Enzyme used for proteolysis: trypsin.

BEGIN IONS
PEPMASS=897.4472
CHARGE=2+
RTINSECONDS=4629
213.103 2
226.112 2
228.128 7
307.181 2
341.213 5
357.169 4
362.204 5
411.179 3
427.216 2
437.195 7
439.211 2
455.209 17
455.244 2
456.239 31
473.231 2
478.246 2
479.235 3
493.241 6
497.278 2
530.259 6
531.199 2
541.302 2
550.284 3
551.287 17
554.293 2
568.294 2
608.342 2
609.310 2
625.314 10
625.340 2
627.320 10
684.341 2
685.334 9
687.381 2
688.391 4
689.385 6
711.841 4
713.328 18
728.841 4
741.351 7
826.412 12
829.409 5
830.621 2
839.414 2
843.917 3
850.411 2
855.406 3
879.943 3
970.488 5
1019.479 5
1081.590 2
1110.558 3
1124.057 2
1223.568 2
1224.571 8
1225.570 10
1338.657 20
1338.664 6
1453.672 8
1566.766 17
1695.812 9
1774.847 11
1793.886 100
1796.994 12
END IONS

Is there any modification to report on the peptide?
No, there is none to report.

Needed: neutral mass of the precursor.
In daltons, 1792.880, from (m/z − 1.00728) × 2.

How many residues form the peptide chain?
Length: 17 residues.

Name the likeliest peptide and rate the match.
VQIDPMGNILGYMGTGK - very strong, 99%

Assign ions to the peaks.
b3 = 341.213 | y4 = 362.204 | b4-17 = 439.211 | b4 = 456.239 | y5 = 493.241 | b6 = 684.341 | y7 = 713.328 | b7 = 741.351 | y8 = 826.412 | y16-17^2 = 839.414 | b8 = 855.406 | b10 = 1081.590 | y11 = 1110.558 | y12-18 = 1223.568 | y12-17 = 1224.571 | y12-17+i = 1225.570 | y13 = 1338.657 | y14 = 1453.672 | y15 = 1566.766 | prec = 1793.886

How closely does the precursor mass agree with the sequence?
The theoretical m/z is 897.4499, which gives an error of -3.0 ppm.